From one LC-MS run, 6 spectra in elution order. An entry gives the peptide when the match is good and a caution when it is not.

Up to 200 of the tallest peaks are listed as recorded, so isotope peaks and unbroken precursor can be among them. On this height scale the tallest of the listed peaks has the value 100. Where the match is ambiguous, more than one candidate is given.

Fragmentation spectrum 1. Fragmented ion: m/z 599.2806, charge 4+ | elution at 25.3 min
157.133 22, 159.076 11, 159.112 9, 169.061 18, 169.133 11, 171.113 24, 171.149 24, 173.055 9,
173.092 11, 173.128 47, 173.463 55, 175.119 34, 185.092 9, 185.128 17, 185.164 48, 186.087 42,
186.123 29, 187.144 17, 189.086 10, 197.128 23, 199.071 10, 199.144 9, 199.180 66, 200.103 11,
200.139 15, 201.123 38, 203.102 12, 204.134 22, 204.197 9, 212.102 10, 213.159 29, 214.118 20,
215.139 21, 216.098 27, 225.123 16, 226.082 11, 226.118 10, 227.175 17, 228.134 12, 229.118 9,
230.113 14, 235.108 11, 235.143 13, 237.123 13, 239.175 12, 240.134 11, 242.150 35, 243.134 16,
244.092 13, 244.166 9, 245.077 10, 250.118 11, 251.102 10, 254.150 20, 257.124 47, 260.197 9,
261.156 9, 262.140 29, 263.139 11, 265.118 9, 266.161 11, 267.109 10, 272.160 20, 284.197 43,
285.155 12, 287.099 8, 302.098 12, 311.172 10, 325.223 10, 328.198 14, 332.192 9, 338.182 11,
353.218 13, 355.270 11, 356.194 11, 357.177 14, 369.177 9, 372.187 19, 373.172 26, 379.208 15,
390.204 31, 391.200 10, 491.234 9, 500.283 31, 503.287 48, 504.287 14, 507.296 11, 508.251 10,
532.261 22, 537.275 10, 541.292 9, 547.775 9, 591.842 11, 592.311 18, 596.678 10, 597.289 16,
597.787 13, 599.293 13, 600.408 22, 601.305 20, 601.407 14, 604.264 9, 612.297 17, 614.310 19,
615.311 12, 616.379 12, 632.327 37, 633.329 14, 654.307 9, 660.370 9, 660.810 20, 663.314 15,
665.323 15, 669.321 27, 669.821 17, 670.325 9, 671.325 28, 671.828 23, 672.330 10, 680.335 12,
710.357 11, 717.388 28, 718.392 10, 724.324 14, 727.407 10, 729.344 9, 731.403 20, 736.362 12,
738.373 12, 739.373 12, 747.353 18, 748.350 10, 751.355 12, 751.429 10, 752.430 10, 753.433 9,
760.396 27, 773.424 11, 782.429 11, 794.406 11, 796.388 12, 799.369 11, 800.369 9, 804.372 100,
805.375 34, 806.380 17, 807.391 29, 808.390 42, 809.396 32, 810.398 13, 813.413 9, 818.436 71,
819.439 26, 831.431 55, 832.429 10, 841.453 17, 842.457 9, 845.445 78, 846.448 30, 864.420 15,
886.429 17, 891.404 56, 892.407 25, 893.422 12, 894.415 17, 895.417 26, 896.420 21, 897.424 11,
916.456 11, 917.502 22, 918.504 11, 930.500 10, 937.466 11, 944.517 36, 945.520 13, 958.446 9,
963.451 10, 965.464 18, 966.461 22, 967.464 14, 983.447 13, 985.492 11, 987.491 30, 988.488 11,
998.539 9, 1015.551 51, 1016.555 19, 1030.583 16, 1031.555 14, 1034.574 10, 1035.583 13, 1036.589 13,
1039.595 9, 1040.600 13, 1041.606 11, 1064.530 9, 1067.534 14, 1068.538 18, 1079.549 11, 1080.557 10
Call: IQHETDKEIENYSGDELQDK via the M+3 peak
Conf.: 99%
Share of listed intensity explained: 20% | Bonds covered: 14 of 19 | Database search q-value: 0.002 | Measured neutral mass: 2393.093 Da (M+3 peak)
Ions assigned: 225.123 b2-NH3; 242.150 b2; 262.140 y2; 302.098 internal-GDE; 357.177 internal-IEN; 372.187 y3-H2O; 373.172 y3-NH3; 379.208 b3; 491.234 b8++; 503.287 y4; 504.287 y4 isotope; 508.251 b4; 547.775 b9++; 612.297 b10++; 614.310 y5-H2O; 615.311 y5-H2O isotope; 632.327 y5; 633.329 y5 isotope; 660.810 b11-NH3++; 669.321 b11++; 669.821 b11++ isotope; 670.325 b11++ 2nd isotope; 724.324 b6; 729.344 y6-H2O; 747.353 y6; 748.350 y6 isotope; 804.372 y7; 805.375 y7 isotope; 806.380 y7 2nd isotope; 891.404 y8; 892.407 y8 isotope; 963.451 b8-H2O

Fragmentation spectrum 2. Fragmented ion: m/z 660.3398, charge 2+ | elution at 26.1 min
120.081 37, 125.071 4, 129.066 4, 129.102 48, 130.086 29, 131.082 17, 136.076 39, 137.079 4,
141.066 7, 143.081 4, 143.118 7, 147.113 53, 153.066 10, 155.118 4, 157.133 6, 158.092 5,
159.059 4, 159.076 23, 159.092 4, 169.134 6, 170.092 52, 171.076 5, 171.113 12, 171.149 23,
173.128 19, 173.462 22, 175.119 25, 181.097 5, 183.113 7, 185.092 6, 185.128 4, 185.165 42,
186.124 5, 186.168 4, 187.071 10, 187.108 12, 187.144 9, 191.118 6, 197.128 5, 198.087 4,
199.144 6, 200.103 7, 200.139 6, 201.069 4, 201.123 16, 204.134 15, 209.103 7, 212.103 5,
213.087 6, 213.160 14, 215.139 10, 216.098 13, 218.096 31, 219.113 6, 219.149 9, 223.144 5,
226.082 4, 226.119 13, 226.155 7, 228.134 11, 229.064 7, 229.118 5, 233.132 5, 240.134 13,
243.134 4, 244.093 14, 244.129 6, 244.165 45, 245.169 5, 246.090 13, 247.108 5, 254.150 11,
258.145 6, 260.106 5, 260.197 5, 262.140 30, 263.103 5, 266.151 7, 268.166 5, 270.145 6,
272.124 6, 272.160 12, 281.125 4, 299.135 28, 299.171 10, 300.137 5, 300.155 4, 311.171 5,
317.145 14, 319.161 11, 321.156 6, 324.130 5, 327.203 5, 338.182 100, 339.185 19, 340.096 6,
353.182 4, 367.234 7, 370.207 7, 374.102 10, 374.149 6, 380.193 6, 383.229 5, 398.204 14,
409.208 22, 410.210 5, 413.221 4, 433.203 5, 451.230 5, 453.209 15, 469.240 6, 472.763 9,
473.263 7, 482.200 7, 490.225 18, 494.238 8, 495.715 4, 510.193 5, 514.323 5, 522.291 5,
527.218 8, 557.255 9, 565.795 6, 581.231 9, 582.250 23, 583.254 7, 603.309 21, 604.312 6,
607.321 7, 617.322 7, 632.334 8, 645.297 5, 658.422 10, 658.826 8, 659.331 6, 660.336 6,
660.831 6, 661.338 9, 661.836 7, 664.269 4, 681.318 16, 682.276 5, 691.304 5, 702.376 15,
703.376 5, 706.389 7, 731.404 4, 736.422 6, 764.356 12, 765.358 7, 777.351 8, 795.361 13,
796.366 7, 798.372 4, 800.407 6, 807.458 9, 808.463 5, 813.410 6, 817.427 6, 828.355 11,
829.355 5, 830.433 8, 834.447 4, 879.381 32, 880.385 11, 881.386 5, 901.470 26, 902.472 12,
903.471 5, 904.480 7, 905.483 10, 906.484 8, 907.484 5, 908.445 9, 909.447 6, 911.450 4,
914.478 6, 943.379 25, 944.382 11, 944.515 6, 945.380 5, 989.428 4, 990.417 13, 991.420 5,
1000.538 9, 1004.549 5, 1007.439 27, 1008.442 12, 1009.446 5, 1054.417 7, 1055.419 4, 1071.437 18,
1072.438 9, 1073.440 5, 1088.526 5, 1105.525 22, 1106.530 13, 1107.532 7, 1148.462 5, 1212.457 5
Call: ADGEHATLIFDK via the M+3 peak
Conf.: 90%
Share of listed intensity explained: 20% | Bonds covered: 10 of 11 | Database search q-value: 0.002 | Measured neutral mass: 1318.665 Da (M+3 peak)
Ions assigned: 120.081 imm F; 129.102 y1-H2O; 130.086 y1-NH3; 147.113 y1; 159.076 a2; 187.071 b2; 216.098 a3; 226.082 b3-H2O; 244.093 b3; 244.129 y2-H2O; 262.140 y2; 409.208 y3; 410.210 y3 isotope; 472.763 y8++; 473.263 y8++ isotope; 482.200 a5; 510.193 b5; 522.291 y4; 565.795 y10++; 581.231 b6; 658.826 prec++; 659.331 prec++ isotope; 664.269 b7-H2O; 682.276 b7; 736.422 y6; 777.351 b8-H2O; 795.361 b8; 796.366 b8 isotope; 807.458 y7; 808.463 y7 isotope; 908.445 b9; 909.447 b9 isotope; 944.515 y8

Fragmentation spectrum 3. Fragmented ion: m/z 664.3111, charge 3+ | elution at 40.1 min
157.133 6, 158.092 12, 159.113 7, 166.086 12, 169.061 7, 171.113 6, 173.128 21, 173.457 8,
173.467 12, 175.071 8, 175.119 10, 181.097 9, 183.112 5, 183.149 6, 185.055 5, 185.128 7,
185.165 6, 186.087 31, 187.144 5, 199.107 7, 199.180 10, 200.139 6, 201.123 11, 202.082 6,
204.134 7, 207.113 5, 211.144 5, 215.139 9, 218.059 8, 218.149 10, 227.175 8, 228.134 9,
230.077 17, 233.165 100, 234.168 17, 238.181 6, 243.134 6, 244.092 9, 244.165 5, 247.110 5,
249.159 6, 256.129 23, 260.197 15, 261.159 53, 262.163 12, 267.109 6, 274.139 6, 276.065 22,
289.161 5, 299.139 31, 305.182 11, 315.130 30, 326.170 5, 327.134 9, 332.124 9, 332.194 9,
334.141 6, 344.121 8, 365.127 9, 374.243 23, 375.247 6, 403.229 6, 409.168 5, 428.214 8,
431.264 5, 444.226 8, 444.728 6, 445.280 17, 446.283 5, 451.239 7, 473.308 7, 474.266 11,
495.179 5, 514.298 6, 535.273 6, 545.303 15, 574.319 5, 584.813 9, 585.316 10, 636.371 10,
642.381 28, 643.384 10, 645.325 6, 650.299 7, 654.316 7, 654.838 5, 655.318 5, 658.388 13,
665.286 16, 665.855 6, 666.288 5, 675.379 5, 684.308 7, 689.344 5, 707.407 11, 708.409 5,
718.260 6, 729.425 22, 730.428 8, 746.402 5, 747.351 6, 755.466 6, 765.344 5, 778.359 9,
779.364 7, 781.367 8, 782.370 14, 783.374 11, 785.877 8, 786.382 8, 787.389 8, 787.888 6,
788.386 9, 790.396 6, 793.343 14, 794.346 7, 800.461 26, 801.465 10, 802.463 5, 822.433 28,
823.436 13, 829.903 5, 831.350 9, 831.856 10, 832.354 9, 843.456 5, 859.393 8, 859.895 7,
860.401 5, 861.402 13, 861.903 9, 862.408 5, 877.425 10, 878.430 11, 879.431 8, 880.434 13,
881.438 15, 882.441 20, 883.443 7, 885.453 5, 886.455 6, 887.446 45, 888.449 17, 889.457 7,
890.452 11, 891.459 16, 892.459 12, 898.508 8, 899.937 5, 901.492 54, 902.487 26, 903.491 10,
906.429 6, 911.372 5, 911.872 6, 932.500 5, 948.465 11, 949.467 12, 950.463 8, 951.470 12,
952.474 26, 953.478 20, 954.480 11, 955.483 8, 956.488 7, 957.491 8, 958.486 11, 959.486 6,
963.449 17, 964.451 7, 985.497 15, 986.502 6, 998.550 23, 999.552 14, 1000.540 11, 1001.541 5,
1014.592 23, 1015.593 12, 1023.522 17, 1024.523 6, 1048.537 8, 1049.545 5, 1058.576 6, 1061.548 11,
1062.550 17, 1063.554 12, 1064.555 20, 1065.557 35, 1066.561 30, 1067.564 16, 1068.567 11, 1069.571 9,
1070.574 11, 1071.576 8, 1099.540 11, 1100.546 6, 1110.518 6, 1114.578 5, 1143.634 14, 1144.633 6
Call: SSVM(+15.99)FDGHNLPTDENLAK
Conf.: 85%
Mass error: +0.6 ppm | Share of listed intensity explained: 10% | Bonds covered: 10 of 17 | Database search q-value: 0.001 | Measured neutral mass: 1989.911 Da
Ions assigned: 175.071 b2; 200.139 y2-H2O; 201.123 y2-NH3; 218.149 y2; 256.129 b3-H2O; 274.139 b3; 444.226 y8++; 444.728 y8++ isotope; 445.280 y4; 446.283 y4 isotope; 574.319 y5; 689.344 y6; 785.877 y14++; 786.382 y14++ isotope; 790.396 y7; 859.393 y15++; 859.895 y15++ isotope; 860.401 y15++ 2nd isotope; 887.446 y8; 888.449 y8 isotope; 889.457 y8 2nd isotope; 1114.578 y10

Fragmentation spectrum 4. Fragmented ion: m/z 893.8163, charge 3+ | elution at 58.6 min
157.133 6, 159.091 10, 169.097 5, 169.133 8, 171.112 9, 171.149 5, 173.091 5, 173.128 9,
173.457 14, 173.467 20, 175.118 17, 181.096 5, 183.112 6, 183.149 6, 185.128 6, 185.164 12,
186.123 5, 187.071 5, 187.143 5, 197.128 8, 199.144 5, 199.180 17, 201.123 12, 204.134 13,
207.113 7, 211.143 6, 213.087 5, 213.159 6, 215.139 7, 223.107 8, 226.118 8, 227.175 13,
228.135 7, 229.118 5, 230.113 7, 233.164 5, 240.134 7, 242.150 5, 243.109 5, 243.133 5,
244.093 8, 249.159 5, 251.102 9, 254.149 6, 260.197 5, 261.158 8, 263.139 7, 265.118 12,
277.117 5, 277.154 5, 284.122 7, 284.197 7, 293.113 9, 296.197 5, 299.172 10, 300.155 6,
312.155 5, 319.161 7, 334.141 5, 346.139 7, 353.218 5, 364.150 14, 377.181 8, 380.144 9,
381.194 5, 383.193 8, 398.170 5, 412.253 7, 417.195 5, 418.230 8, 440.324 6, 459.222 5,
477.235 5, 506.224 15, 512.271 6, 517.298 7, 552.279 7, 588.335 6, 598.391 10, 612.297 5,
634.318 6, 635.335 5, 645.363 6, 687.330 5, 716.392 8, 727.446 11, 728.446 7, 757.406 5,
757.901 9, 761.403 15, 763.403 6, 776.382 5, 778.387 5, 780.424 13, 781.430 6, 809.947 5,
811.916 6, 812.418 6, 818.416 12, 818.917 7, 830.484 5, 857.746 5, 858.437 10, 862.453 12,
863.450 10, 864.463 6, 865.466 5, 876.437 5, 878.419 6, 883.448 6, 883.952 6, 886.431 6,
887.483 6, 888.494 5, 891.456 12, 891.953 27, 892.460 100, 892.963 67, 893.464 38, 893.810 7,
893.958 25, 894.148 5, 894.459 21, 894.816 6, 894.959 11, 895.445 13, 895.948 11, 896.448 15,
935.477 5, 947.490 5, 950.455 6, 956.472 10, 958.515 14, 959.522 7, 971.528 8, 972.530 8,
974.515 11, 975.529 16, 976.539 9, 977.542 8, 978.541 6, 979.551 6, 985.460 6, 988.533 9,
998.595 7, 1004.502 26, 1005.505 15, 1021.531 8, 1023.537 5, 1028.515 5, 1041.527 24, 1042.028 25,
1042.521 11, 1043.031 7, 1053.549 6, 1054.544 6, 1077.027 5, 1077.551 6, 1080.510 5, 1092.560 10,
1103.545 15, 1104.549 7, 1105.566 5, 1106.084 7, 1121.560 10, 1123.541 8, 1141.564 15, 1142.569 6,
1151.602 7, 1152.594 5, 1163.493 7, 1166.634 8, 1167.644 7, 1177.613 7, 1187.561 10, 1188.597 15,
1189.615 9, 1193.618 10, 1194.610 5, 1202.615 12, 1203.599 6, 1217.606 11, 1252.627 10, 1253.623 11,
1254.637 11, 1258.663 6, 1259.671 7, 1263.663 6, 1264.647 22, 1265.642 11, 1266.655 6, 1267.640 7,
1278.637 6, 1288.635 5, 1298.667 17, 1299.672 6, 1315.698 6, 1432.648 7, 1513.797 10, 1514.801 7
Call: KVVISAPAGN(+0.98)DLPTIVFNTNHETLK
Conf.: 75%
Measured neutral mass: 2678.427 Da
Ions assigned: 211.143 b2-NH3; 260.197 y2; 412.253 b9++; 440.324 b4; 552.279 y9++; 598.391 b6; 757.406 y13++; 757.901 y13++ isotope; 862.453 y15-H2O++; 893.810 prec+++; 894.148 prec+++ isotope; 956.472 y8; 1041.527 y19++; 1042.028 y19++ isotope; 1042.521 y19++ 2nd isotope; 1043.031 y19++ 3rd isotope; 1053.549 b11; 1054.544 b11 isotope; 1103.545 y9; 1104.549 y9 isotope; 1166.634 b12; 1167.644 b12 isotope; 1202.615 y10; 1258.663 b24-NH3++; 1298.667 y11-NH3; 1299.672 y11-NH3 isotope; 1315.698 y11; 1513.797 y13; 1514.801 y13 isotope

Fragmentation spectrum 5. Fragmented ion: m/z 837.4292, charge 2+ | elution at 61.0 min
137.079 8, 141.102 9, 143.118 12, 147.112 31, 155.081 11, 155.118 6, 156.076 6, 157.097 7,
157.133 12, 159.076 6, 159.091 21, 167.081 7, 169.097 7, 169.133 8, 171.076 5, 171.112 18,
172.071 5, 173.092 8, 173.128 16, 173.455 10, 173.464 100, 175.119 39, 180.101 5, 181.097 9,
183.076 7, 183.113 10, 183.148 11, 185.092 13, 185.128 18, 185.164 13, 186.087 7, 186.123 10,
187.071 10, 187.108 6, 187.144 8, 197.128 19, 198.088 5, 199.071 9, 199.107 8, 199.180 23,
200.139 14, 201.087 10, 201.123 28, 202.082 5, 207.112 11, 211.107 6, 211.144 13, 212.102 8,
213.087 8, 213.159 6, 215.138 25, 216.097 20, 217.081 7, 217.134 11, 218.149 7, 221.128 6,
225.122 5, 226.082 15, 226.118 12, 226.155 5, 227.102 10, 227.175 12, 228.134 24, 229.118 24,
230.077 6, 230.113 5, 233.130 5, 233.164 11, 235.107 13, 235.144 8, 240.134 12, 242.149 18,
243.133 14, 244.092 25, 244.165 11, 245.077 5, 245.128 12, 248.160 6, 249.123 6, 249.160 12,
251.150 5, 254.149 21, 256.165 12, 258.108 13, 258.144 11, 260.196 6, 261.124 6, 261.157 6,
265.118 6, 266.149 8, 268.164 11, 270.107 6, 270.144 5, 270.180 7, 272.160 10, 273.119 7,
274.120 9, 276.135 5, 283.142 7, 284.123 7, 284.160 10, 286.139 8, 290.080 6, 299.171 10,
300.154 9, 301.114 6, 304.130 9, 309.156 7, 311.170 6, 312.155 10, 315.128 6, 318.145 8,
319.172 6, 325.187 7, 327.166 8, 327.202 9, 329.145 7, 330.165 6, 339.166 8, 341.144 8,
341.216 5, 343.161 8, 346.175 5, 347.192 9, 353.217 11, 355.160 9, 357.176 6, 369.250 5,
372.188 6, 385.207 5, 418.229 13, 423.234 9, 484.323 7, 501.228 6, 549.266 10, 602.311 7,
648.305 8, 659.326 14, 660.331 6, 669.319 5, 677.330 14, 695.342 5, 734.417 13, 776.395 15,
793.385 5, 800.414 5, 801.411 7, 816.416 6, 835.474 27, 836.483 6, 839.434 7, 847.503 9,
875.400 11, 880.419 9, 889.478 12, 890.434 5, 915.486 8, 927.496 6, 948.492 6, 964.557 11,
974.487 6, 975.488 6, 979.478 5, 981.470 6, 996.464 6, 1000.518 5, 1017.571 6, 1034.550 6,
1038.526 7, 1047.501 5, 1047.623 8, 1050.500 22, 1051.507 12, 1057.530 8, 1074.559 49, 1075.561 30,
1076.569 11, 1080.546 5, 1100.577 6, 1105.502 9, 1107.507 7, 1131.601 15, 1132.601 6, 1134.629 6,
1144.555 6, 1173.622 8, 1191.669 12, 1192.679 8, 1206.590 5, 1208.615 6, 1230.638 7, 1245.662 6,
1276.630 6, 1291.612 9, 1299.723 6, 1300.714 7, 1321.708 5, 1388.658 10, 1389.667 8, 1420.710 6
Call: LGIPSVMVTDGPC(+57.02)GLR via the M+2 peak
Conf.: 75%
Measured neutral mass: 1672.844 Da (M+2 peak)
Ions assigned: 143.118 a2; 171.112 b2; 175.119 y1; 602.311 y5; 659.326 y6; 660.331 y6 isotope; 875.400 y8; 1105.502 y10; 1291.612 y12; 1388.658 y13; 1389.667 y13 isotope

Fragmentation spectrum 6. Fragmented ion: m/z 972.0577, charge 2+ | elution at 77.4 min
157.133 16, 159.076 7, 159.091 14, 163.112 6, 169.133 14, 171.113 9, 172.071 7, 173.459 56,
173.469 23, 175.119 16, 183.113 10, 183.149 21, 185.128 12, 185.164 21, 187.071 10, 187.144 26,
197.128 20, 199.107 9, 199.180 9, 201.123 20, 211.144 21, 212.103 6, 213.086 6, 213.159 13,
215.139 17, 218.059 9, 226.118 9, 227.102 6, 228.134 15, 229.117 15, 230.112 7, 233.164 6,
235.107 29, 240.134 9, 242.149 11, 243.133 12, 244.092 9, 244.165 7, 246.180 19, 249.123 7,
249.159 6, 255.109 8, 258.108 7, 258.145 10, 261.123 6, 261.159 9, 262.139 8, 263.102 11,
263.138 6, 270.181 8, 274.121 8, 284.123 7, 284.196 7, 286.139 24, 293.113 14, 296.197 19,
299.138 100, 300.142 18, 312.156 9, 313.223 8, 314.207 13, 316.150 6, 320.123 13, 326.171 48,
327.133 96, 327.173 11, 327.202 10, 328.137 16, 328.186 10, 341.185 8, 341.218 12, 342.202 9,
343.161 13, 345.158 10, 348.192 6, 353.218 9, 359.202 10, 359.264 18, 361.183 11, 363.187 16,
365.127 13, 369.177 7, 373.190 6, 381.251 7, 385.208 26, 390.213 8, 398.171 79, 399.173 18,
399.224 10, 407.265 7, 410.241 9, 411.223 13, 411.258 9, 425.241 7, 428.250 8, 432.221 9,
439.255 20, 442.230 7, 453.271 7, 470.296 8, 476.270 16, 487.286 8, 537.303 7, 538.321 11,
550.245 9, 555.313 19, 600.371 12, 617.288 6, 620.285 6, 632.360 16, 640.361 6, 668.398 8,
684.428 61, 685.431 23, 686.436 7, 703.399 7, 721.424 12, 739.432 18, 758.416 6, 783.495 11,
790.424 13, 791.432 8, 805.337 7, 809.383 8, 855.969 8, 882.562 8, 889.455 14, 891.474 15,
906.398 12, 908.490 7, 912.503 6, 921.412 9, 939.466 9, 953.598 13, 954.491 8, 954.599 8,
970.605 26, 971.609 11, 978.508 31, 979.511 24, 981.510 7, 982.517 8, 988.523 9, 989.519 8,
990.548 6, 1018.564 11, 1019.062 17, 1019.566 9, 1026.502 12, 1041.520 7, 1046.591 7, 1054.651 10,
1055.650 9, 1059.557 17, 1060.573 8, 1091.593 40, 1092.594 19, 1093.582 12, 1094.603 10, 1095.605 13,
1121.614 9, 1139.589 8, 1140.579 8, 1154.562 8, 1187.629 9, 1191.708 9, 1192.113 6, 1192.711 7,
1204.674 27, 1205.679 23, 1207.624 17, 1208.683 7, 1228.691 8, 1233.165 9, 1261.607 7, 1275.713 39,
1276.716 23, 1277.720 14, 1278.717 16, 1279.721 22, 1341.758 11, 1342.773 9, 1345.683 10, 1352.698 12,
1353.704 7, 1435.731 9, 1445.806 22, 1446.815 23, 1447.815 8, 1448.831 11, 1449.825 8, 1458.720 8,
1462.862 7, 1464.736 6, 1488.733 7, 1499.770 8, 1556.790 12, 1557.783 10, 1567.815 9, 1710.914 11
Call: VLN(+0.98)GLGIAIISTSAGVITDK
Conf.: 98%
Mass error: +1.1 ppm | Share of listed intensity explained: 20% | Bonds covered: 16 of 19 | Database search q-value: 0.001 | Measured neutral mass: 1942.101 Da
Ions assigned: 185.164 a2; 213.159 b2; 262.139 y2; 328.186 b3; 363.187 y3; 385.208 b4; 476.270 y4; 537.303 b6-H2O; 555.313 b6; 632.360 y6; 668.398 b7; 703.399 y7; 721.424 b8-H2O; 739.432 b8; 790.424 y8; 791.432 y8 isotope; 891.474 y9; 978.508 y10; 979.511 y10 isotope; 1091.593 y11; 1092.594 y11 isotope; 1204.674 y12; 1205.679 y12 isotope; 1275.713 y13; 1276.716 y13 isotope; 1277.720 y13 2nd isotope; 1278.717 y13 3rd isotope; 1445.806 y15; 1446.815 y15 isotope; 1447.815 y15 2nd isotope; 1448.831 y15 3rd isotope

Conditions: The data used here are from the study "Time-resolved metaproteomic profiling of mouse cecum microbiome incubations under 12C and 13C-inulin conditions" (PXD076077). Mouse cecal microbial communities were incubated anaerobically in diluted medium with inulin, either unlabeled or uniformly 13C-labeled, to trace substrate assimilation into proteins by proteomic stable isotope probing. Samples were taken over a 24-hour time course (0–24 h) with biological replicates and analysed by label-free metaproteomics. Protease: trypsin. The spectra come from Orbitrap Fusion, and fragmentation was by HCD.